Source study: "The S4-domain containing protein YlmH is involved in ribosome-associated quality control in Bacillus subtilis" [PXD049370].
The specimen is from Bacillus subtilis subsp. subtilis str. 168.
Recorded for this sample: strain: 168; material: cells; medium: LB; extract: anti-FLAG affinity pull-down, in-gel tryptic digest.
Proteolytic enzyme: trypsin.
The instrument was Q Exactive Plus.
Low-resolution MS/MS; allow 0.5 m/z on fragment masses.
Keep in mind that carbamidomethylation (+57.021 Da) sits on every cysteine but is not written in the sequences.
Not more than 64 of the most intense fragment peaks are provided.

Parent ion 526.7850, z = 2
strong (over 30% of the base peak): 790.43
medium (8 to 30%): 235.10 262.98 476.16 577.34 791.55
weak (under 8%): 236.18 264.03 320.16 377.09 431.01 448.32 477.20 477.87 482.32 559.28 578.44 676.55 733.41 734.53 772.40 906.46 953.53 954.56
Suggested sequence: VYGGVTSIEK [secure]
Calculated mass: 1051.5550 Da | Explained intensity: 92% | Bonds covered: 5 of 9 | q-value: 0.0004 | Protein match: HTH-type transcriptional regulator IolR (iolR, P46337) | Position in protein: 51-60 | Organism: Bacillus subtilis | Measured neutral mass: 1051.555 Da | Residues the ladder does not order: V5-E9
Explained peaks:
676.55 y6
733.41 y7 +G
790.43 y8 +G
953.53 y9 +Y
262.98 b2 +VY
320.16 b3 +G
906.46 b9
772.40 y8-H2O
235.10 a2
448.32 a5
476.16 b5 or y4
577.34 y5 or b6
734.53 y7+i
791.55 y8+i
954.56 y9+i